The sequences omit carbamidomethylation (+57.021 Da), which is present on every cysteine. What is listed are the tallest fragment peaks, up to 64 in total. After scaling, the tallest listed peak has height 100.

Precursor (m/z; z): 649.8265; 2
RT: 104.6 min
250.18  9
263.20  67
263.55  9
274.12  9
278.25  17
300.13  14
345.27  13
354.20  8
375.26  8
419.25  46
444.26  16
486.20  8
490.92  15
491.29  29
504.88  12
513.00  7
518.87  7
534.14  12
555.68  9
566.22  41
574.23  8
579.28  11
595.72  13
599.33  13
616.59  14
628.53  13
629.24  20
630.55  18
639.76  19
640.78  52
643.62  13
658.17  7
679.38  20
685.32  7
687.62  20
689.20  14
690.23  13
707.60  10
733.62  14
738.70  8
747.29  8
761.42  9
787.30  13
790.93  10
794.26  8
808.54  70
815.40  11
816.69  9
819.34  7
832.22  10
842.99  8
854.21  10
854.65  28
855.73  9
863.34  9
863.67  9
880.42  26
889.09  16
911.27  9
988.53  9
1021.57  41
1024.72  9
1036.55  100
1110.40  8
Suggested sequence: NYNVELFRPF (confidence 99%)
Modified residues: none | Elemental formula: C62H87N15O16 | Calculated mass: 1297.6455 Da | Precursor error: -5.4 ppm | Matched intensity: 48% | Cleavages seen: 6 of 9 | Protein's organism: Prymnesium parvum | Specificity: one end was not made by the enzyme | Order not shown by the fragments: N1-Y2, N3-V4, P9-F10
Ion assignments:
250.18  9 a2
263.20  67 y2
263.55  9 none
274.12  9 none
278.25  17 b2
300.13  14 none
345.27  13 none
354.20  8 none
375.26  8 none
419.25  46 y3
444.26  16 none
486.20  8 none
490.92  15 none
491.29  29 b4
504.88  12 none
513.00  7 none
518.87  7 b8^2+
534.14  12 none
555.68  9 none
566.22  41 y4
574.23  8 none
579.28  11 none
595.72  13 none
599.33  13 none
616.59  14 none
628.53  13 none
629.24  20 none
630.55  18 none
639.76  19 none
640.78  52 prec-H2O^2+
643.62  13 none
658.17  7 none
679.38  20 y5
685.32  7 none
687.62  20 none
689.20  14 none
690.23  13 none
707.60  10 none
733.62  14 none
738.70  8 none
747.29  8 none
761.42  9 none
787.30  13 none
790.93  10 none
794.26  8 none
808.54  70 y6
815.40  11 none
816.69  9 none
819.34  7 none
832.22  10 none
842.99  8 none
854.21  10 none
854.65  28 none
855.73  9 none
863.34  9 b7-NH3
863.67  9 none
880.42  26 b7
889.09  16 none
911.27  9 none
988.53  9 none
1021.57  41 y8
1024.72  9 none
1036.55  100 b8
1110.40  8 none

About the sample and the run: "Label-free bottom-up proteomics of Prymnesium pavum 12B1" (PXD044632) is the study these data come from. The sample is from Prymnesium parvum. Sample conditions: strain: 12B1; material: lyophilized cell pellet; extract: tryptic peptides (urea/SDS lysate). Proteins were proteolysed with trypsin. The instrument was Orbitrap Fusion, and the fragmentation method was CID. MS2 resolution: low (0.5 m/z tolerance).